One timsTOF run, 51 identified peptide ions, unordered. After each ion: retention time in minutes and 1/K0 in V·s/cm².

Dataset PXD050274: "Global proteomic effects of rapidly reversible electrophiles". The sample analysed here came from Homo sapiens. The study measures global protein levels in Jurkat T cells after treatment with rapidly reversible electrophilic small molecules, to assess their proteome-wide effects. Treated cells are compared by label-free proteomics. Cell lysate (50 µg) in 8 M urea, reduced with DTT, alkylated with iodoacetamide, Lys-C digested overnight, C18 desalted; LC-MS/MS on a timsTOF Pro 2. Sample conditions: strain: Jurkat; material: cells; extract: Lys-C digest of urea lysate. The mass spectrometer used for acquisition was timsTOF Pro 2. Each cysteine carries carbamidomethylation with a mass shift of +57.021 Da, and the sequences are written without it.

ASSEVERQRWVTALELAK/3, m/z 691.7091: 32.6 min, 1/K0 0.918
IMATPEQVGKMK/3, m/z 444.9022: 23.4 min, 1/K0 0.768
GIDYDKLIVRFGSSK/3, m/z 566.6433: 35.2 min, 1/K0 0.810
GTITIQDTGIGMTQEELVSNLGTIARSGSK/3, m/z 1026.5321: 44.6 min, 1/K0 1.110
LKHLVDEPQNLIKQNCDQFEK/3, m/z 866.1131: 27.9 min, 1/K0 0.959
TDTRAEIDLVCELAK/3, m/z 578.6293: 37.3 min, 1/K0 0.819
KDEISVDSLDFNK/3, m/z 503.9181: 31.2 min, 1/K0 0.769
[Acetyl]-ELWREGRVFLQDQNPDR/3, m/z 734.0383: 34.8 min, 1/K0 0.956
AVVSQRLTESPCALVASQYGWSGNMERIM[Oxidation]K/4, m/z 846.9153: 36.0 min, 1/K0 1.031
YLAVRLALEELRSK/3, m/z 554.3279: 36.4 min, 1/K0 0.798
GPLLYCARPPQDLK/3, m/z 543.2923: 29.1 min, 1/K0 0.814
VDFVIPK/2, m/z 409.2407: 32.5 min, 1/K0 0.759
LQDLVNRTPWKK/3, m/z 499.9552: 25.3 min, 1/K0 0.752
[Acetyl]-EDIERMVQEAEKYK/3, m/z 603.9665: 29.7 min, 1/K0 0.831
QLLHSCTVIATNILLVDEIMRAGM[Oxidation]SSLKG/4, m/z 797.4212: 50.4 min, 1/K0 0.987
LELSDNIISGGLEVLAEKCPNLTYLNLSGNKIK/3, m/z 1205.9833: 49.1 min, 1/K0 1.160
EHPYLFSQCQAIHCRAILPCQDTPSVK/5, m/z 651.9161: 31.3 min, 1/K0 0.914
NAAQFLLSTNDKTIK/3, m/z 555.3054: 31.3 min, 1/K0 0.835
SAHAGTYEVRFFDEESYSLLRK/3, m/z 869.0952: 35.1 min, 1/K0 1.051
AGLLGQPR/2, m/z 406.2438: 23.5 min, 1/K0 0.726
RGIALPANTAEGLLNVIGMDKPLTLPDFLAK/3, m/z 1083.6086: 52.2 min, 1/K0 1.101
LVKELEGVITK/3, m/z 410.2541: 29.7 min, 1/K0 0.754
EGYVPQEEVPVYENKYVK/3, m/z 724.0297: 30.8 min, 1/K0 0.950
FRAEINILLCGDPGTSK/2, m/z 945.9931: 37.0 min, 1/K0 1.116
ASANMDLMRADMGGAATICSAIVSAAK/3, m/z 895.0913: 42.3 min, 1/K0 1.114
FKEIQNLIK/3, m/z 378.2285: 28.6 min, 1/K0 0.714
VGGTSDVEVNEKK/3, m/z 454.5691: 15.9 min, 1/K0 0.716
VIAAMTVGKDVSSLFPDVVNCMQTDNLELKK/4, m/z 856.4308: 46.0 min, 1/K0 1.042
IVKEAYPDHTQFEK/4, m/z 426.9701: 21.0 min, 1/K0 0.761
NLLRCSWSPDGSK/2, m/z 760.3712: 27.4 min, 1/K0 0.980
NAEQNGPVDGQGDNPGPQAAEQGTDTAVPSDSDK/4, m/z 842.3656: 24.3 min, 1/K0 1.007
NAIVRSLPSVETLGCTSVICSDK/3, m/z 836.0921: 36.2 min, 1/K0 0.929
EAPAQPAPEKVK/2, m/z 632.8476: 15.5 min, 1/K0 0.886
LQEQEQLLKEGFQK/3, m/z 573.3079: 28.7 min, 1/K0 0.816
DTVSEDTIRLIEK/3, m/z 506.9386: 33.9 min, 1/K0 0.773
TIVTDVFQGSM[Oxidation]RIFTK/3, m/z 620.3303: 40.7 min, 1/K0 0.844
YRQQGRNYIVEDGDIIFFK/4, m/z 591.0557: 35.2 min, 1/K0 0.851
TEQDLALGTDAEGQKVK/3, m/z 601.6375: 23.6 min, 1/K0 0.876
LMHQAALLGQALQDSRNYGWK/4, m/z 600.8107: 36.9 min, 1/K0 0.814
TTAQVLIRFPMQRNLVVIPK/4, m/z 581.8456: 38.7 min, 1/K0 0.775
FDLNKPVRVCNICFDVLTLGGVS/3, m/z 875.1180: 46.3 min, 1/K0 0.936
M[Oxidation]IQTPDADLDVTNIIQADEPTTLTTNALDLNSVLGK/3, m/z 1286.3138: 50.5 min, 1/K0 1.182
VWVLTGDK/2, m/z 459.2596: 31.2 min, 1/K0 0.773
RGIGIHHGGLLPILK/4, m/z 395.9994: 29.5 min, 1/K0 0.771
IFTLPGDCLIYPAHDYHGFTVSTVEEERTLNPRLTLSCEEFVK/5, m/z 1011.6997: 42.7 min, 1/K0 1.102
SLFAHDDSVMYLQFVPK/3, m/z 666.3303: 42.9 min, 1/K0 0.910
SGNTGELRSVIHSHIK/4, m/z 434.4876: 22.7 min, 1/K0 0.729
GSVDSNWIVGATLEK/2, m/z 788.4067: 37.9 min, 1/K0 1.006
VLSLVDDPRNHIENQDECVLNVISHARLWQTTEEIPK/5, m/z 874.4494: 43.8 min, 1/K0 1.041
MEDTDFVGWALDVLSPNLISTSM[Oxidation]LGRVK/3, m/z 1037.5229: 56.2 min, 1/K0 1.088
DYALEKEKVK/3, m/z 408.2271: 18.4 min, 1/K0 0.710